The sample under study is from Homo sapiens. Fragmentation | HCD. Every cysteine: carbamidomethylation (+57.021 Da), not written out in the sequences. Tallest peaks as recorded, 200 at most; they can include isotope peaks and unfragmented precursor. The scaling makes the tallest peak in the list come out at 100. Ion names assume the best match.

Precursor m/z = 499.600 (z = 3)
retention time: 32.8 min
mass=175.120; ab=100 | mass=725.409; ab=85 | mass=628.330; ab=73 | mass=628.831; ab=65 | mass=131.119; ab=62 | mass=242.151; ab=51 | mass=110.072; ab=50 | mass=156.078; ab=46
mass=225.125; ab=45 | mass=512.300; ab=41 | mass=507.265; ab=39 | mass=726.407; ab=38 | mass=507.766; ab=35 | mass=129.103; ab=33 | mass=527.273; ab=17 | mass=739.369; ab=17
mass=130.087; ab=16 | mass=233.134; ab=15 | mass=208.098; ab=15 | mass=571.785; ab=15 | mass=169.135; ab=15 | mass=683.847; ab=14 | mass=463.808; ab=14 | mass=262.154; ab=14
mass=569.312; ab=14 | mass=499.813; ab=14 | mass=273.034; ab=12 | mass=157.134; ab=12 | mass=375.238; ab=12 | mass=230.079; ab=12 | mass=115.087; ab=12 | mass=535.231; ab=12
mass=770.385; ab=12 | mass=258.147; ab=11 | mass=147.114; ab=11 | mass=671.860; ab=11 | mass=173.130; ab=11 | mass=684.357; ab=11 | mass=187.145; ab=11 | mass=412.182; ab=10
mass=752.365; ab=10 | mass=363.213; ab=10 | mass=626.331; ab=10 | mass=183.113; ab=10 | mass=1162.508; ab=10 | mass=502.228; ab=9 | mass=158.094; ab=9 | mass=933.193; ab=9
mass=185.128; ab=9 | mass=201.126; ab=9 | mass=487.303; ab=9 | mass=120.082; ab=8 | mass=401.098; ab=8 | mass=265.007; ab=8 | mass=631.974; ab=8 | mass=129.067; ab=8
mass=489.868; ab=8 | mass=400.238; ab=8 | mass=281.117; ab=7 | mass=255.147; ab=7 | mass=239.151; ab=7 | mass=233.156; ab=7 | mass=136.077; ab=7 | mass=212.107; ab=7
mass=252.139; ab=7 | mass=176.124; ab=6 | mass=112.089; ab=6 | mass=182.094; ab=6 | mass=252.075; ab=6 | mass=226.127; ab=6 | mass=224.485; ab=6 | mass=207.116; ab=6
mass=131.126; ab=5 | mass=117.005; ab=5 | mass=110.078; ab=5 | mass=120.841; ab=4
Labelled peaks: imm H = 110.072, imm R-NH3 = 112.089, y1-NH3 = 158.094, internal-LS-CO = 173.130, y1 = 175.120, y1+i = 176.124, internal-LS-H2O = 183.113, internal-LS = 201.126, b2-NH3 = 225.125, b2-NH3+i = 226.127, b2 = 242.151, y2 = 262.154, y3 = 375.238, internal-ESRE = 502.228, y8^2 = 507.265, y8^2+i = 507.766, y4 = 512.300, y9^2 = 571.785, y10^2 = 628.330, y10^2+i = 628.831, y11-NH3^2 = 683.847, y6-H2O = 752.365, y6 = 770.385
Interpretation: LQLESREEHLSR (confidence 99%)
PTMs: none
Molecular formula: C62H105N21O22
Calculated mass: 1495.7743 Da
Share of listed intensity explained: 47%
Bond coverage: 8 of 11
Protein: Arf-GAP with SH3 domain, ANK repeat and PH domain-containing protein 3 (ASAP3, Q8TDY4)
Observed mass: 1495.778 Da
Order taken from the database: L1-Q2, S5-R6